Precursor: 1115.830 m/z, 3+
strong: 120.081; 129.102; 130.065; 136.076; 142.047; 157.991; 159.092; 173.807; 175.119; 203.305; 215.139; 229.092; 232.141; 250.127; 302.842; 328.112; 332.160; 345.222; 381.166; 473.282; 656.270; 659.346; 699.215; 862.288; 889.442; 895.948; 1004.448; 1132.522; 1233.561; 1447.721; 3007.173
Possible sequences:
1) NNDDEQYIWESAAGGTFTLTQDTEGEQLGR [probable]
Modified residues: none; Formula: C141H209N39O56; Explained intensity: 66%; Backbone bonds with an ion: 11 of 29; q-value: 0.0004
Interpreted peaks: 120.081 [Imm-F], 136.076 [Imm-Y], 159.092 [Imm-W], 175.119 [y1], 215.139 [int TL], 229.092 [b2], 232.141 [y2], 345.222 [y3], 473.282 [y4], 659.346 [y6], 699.215 [b6-NH3], 862.288 [b7-NH3], 889.442 [y8], 1004.448 [y9], 1132.522 [y10], 1233.561 [y11], 1447.721 [y13]

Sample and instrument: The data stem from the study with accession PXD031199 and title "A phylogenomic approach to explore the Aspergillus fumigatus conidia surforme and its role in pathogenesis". Conditions of this sample: material: conidial surface peptides (trypsin shaving); medium: potato dextrose agar. Digest: trypsin. Instrument: Q Exactive HF.